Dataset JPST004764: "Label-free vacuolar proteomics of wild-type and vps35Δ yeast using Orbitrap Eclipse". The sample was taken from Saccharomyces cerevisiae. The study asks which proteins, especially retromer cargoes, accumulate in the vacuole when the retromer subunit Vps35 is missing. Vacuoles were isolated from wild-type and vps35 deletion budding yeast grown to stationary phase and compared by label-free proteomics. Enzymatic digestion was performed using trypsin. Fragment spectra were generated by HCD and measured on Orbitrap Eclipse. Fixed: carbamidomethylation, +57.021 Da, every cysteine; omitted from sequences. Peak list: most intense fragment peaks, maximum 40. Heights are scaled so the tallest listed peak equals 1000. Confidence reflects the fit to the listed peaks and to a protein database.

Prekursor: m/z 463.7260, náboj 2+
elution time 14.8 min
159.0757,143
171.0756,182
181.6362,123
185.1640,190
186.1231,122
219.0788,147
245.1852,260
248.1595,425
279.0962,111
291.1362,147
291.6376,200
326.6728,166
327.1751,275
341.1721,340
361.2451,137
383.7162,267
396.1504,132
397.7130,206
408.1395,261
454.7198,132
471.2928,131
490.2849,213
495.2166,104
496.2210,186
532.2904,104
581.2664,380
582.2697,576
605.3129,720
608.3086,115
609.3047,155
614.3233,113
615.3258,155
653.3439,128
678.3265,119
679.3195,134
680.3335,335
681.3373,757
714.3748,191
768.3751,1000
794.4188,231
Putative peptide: GTYDEITK - very high
PTMs: none
Intensity explained: 31%
From protein: Metal resistance protein YCF1 (YCF1, P39109)
Peptide ends: one end was not made by the enzyme
Peak labels:
159.0757,143 b2
171.0756,182 none
181.6362,123 none
185.1640,190 none
186.1231,122 none
219.0788,147 none
245.1852,260 none
248.1595,425 y2
279.0962,111 none
291.1362,147 none
291.6376,200 none
326.6728,166 none
327.1751,275 none
341.1721,340 none
361.2451,137 y3
383.7162,267 none
396.1504,132 none
397.7130,206 none
408.1395,261 int. YDE
454.7198,132 parent-H2O^2
471.2928,131 none
490.2849,213 y4
495.2166,104 none
496.2210,186 none
532.2904,104 none
581.2664,380 none
582.2697,576 none
605.3129,720 y5
608.3086,115 none
609.3047,155 none
614.3233,113 none
615.3258,155 none
653.3439,128 none
678.3265,119 none
679.3195,134 none
680.3335,335 none
681.3373,757 none
714.3748,191 none
768.3751,1000 y6
794.4188,231 none